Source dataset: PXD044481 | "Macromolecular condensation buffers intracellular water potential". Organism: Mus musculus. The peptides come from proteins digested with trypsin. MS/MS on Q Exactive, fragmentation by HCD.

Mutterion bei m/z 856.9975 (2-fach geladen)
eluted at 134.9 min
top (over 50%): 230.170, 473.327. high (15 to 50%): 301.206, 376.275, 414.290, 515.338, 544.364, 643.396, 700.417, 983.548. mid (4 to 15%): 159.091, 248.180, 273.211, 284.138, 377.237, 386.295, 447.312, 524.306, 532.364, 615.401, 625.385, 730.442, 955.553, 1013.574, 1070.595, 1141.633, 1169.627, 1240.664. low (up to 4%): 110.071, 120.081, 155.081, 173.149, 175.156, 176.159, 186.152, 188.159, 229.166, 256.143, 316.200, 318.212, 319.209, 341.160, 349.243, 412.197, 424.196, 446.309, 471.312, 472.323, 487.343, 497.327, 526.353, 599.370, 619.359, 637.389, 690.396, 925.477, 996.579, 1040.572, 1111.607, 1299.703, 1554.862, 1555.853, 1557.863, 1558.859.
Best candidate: (+229.16)-ALTQGPWWAPK(+229.16) - confident
PTMs: a TMT 6/10/11-plex tag on the N-terminus and a TMT 6/10/11-plex tag on K11; Elemental formula: C77[13C]8H127N17[15N]2O18; Monoisotopic mass: 1711.9816 Da; Intensity explained: 82%; Bonds covered: 9 of 10; Protein: 1-phosphatidylinositol 4,5-bisphosphate phosphodiesterase delta-1 (Plcd1, Q8R3B1); Neutral mass: 1711.980 Da; Stretches of unproven order: P6-W7
Ions assigned: y1 +K(+229.16) at 376.275; y2 +P at 473.327; y3 +A at 544.364; y4 +W at 730.442; y6 +PW at 1013.574; y7 +G at 1070.595; y9 +TQ at 1299.703; b1 +(+229.16)-A at 301.206; b2 +L at 414.290; b3 +T at 515.338; b4 +Q at 643.396; b5 +G at 700.417; b7 +PW at 983.548; b8 +W at 1169.627; b9 +A at 1240.664; y3-H2O at 526.353; b3-H2O at 497.327; b4-H2O at 625.385; a1 at 273.211; a2 at 386.295; a3 at 487.343; a4 at 615.401; a7 at 955.553; a8 at 1141.633; int(GP) at 155.081; int(PW-CO) at 256.143; int(PW) at 284.138; int(GPW) at 341.160; imm. W at 159.091; whole tag at 230.170